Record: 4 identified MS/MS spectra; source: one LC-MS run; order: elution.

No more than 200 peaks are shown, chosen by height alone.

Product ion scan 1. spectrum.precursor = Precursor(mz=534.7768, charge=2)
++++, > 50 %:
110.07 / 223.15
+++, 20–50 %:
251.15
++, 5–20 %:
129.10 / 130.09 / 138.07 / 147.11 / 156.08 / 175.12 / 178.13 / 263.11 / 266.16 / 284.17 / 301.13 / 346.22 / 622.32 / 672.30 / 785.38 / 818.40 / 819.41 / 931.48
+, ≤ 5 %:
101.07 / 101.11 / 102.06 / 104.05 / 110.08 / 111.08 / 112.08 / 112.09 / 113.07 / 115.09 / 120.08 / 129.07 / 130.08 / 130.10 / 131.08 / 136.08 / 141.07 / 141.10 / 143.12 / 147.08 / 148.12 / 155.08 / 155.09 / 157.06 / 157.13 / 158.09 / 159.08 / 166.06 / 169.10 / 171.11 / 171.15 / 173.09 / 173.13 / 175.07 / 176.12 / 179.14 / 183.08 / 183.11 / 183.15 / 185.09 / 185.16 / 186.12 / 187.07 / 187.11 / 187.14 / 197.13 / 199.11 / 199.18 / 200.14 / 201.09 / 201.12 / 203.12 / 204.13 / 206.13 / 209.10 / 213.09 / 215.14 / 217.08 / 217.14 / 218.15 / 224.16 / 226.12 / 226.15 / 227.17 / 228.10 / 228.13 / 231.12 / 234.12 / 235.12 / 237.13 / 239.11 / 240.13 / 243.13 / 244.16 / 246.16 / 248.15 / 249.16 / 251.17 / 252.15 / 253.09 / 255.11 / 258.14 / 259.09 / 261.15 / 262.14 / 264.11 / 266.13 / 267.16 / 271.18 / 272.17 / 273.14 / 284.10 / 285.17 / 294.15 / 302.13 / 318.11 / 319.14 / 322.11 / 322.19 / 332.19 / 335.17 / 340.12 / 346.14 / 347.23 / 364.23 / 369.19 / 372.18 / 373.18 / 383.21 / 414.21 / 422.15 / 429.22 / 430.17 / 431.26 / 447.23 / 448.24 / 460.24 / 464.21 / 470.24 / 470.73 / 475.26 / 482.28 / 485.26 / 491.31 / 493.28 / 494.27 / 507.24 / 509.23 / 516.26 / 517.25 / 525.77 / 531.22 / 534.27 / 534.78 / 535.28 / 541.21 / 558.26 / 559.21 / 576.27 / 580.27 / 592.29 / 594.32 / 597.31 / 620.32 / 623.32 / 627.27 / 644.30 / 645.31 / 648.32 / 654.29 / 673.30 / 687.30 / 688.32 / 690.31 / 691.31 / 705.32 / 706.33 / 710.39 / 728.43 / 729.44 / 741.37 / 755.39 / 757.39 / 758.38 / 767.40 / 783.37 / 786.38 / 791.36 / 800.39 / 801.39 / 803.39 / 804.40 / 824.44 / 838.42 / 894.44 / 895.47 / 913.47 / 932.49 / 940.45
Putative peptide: HILEEYHK
Certainty: 99%
Modifications: none; Theoretical neutral mass: 1067.5400 Da; Source protein: FAD/NAD(P)-binding domain-containing protein (PCOR1329_LOCUS173, A0ABN9PA78)
Interpreted peaks: 101.11 immonium K, 102.06 immonium E, 110.07 immonium H, 111.08 immonium H isotope, 129.10 y1-H2O, 130.09 y1-NH3, 130.10 y1-H2O isotope, 136.08 immonium Y, 147.11 y1, 148.12 y1 isotope, 199.18 int IL-CO, 215.14 int LE-CO, 223.15 a2, 224.16 a2 isotope, 227.17 int IL, 243.13 int LE, 251.15 b2, 252.15 b2 isotope, 259.09 int EE, 266.16 y2-H2O, 267.16 y2-H2O isotope, 273.14 int YH-CO, 284.17 y2, 285.17 y2 isotope, 301.13 int YH, 302.13 int YH isotope, 346.22 b3-H2O, 347.23 b3-H2O isotope, 364.23 b3, 372.18 int LEE, 373.18 int LEE isotope, 422.15 int EEY, 429.22 y3-H2O, 430.17 int EYH, 447.23 y3, 448.24 y3 isotope, 475.26 b4-H2O, 485.26 int ILEE, 493.28 b4, 525.77 precursor-H2O++, 534.78 precursor++, 558.26 y4-H2O, 559.21 int EEYH, 576.27 y4, 594.32 a5, 622.32 b5, 623.32 b5 isotope, 687.30 y5-H2O, 705.32 y5, 706.33 y5 isotope, 757.39 a6, 785.38 b6, 786.38 b6 isotope, 800.39 y6-H2O, 801.39 y6-H2O isotope, 818.40 y6, 819.41 y6 isotope, 913.47 y7-H2O, 931.48 y7, 932.49 y7 isotope

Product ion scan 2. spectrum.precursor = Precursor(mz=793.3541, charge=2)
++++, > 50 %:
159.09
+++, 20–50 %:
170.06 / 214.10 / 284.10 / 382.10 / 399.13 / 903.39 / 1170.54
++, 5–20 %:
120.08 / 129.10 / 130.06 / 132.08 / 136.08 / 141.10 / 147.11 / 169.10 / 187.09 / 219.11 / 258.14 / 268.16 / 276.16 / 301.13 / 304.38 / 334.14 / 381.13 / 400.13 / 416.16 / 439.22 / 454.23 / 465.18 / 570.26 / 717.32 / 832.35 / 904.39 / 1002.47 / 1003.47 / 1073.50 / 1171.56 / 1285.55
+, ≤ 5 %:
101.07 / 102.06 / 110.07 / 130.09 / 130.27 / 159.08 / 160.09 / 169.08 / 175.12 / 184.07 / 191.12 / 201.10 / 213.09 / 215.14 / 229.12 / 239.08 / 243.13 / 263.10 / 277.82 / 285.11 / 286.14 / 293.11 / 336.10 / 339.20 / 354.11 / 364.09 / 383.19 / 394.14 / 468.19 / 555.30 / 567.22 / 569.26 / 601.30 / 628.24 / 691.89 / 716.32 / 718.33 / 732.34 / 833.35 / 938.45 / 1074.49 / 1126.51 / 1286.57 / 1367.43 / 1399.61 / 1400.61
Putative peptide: WNDPAVADFMYEK
Certainty: 99%
Modifications: none; Theoretical neutral mass: 1584.6919 Da; Source protein: Uncharacterized protein (PCOR1329_LOCUS80114, A0ABN9XYV4)
Interpreted peaks: 102.06 immonium E, 120.08 immonium F, 129.10 y1-H2O, 130.09 y1-NH3, 136.08 immonium Y, 141.10 int PA-CO, 147.11 y1, 159.09 immonium W, 160.09 immonium W isotope, 169.10 int PA, 213.09 int DP, 258.14 y2-H2O, 263.10 int DF, 268.16 int PAV, 276.16 y2, 284.10 b2-NH3, 286.14 int VAD, 293.11 int YE, 301.13 b2, 334.14 int ADF, 339.20 int PAVA, 383.19 int DPAV, 394.14 int DFM, 399.13 b3-NH3, 400.13 b3-NH3 isotope, 416.16 b3, 439.22 y3, 454.23 int PAVAD, 465.18 int ADFM, 567.22 b5-NH3, 570.26 y4, 601.30 int PAVADF, 717.32 y5, 718.33 y5 isotope, 832.35 y6, 833.35 y6 isotope, 903.39 y7, 904.39 y7 isotope, 1002.47 y8, 1003.47 y8 isotope, 1073.50 y9, 1170.54 y10, 1285.55 y11, 1399.61 y12, 1400.61 y12 isotope

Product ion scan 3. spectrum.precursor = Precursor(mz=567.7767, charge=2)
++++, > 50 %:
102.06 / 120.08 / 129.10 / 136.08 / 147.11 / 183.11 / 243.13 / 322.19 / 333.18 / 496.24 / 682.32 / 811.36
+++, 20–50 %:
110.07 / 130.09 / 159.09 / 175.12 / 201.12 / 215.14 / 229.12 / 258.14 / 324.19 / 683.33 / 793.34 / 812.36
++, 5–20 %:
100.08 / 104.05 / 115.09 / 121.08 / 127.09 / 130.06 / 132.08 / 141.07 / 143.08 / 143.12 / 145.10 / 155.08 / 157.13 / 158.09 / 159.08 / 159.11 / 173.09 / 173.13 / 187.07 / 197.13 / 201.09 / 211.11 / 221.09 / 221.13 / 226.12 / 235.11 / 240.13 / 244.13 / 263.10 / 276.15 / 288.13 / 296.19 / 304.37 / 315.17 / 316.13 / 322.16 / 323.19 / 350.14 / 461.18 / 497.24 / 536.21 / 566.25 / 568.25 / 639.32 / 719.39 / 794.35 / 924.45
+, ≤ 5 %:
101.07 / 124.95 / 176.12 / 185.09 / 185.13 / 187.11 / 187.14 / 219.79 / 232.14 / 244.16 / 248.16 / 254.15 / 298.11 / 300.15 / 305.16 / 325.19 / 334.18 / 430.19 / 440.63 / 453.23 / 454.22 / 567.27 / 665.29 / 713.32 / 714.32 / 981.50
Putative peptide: (pyro)-QVLEWYGEK
Certainty: 99%
Modifications: cyclisation to pyroglutamate on the N-terminus; Theoretical neutral mass: 1133.5393 Da; Source protein: monodehydroascorbate reductase (NADH) (PCOR1329_LOCUS40689, A0ABN9TPG0)
Interpreted peaks: 101.07 immonium Q, 102.06 immonium E, 129.10 y1-H2O, 130.09 y1-NH3, 136.08 immonium Y, 147.11 y1, 159.08 int GE-CO, 159.09 immonium W, 183.11 a2, 187.07 int GE, 211.11 b2, 215.14 int LE-CO, 221.09 int YG, 243.13 int LE, 258.14 y2-H2O, 276.15 y2, 288.13 int EW-CO, 296.19 a3, 315.17 y3-H2O, 316.13 int EW, 324.19 b3, 325.19 b3 isotope, 333.18 y3, 334.18 y3 isotope, 350.14 int YGE, 496.24 y4, 497.24 y4 isotope, 536.21 int EWYG, 665.29 y5-NH3, 682.32 y5, 683.33 y5 isotope, 793.34 y6-H2O, 794.35 y6-H2O isotope, 811.36 y6, 812.36 y6 isotope, 924.45 y7

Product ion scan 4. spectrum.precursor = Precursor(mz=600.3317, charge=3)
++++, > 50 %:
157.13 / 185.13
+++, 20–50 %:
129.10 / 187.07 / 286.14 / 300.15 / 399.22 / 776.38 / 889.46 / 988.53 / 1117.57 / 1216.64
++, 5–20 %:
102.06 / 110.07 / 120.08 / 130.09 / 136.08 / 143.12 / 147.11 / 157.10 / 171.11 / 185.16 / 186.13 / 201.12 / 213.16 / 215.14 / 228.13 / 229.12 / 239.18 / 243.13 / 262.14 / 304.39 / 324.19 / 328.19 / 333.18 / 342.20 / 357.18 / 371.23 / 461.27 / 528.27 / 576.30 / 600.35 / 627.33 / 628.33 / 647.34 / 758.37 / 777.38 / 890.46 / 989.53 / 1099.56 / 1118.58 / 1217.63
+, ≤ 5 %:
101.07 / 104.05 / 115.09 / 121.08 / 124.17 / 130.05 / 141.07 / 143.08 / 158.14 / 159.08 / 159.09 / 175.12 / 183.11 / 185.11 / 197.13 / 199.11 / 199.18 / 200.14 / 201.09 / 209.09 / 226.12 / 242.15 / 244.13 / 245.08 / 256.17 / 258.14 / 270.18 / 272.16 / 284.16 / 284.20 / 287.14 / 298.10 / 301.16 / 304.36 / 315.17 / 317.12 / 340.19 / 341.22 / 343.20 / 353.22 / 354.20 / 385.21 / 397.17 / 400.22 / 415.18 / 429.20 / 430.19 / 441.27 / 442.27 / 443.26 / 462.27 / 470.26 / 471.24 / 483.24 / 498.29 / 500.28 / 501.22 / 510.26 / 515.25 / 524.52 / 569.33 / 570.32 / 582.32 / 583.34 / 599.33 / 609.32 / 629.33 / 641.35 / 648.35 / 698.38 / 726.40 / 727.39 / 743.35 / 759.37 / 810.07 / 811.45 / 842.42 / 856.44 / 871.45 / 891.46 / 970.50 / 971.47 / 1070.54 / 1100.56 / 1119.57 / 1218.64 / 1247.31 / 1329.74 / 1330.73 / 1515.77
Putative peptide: LAVGELVEVIEADKADK
Certainty: 99%
Modifications: none; Theoretical neutral mass: 1797.9724 Da; Source protein: Uncharacterized protein (PCOR1329_LOCUS79125, A0ABN9XRP0)
Interpreted peaks: 102.06 immonium E, 129.10 y1-H2O, 130.09 y1-NH3, 143.12 int AV-CO, 147.11 y1, 157.10 int VG, 157.13 a2, 158.14 a2 isotope, 159.08 int GE-CO, 171.11 int AV, 185.13 b2, 185.16 int LV-CO, 186.13 b2 isotope, 187.07 int GE, 200.14 int KA, 201.09 int EA, 201.12 int VE-CO, 213.16 int LV, 215.14 int EL-CO, 228.13 int AVG, 229.12 int VE, 243.13 int EL, 244.13 y2-H2O, 262.14 y2, 284.20 b3, 286.14 int VGE, 287.14 int VGE isotope, 300.15 int GEL, 301.16 int GEL isotope, 315.17 y3-H2O, 324.19 int ELV-H2O, 328.19 int VEV, 333.18 y3, 341.22 b4, 342.20 int ELV, 343.20 int ELV isotope, 357.18 int AVGE, 399.22 int VGEL, 400.22 int VGEL isotope, 429.20 int IEAD, 430.19 int DKAD, 441.27 int LVEV, 443.26 y4-H2O, 461.27 y4, 462.27 y4 isotope, 470.26 b5, 471.24 int ELVE, 576.30 y5, 583.34 b6, 629.33 y6-H2O, 647.34 y6, 758.37 y7-H2O, 776.38 y7, 777.38 y7 isotope, 811.45 b8, 871.45 y8-H2O, 889.46 y8, 890.46 y8 isotope, 891.46 y8 2nd isotope, 988.53 y9, 989.53 y9 isotope, 1099.56 y10-H2O, 1100.56 y10-H2O isotope, 1117.57 y10, 1118.58 y10 isotope, 1216.64 y11, 1329.74 y12, 1515.77 y14

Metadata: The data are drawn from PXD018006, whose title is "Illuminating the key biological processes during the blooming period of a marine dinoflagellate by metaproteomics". The sample was sourced from Prorocentrum donghaiense. Experimental condition: material: cells (field phytoplankton); setting: coastal sea, dinoflagellate bloom area; extract: tryptic peptides, high-pH reversed-phase fraction. Proteolysis was carried out with trypsin. For these measurements the instrument was Q Exactive HF and fragmentation was done by HCD.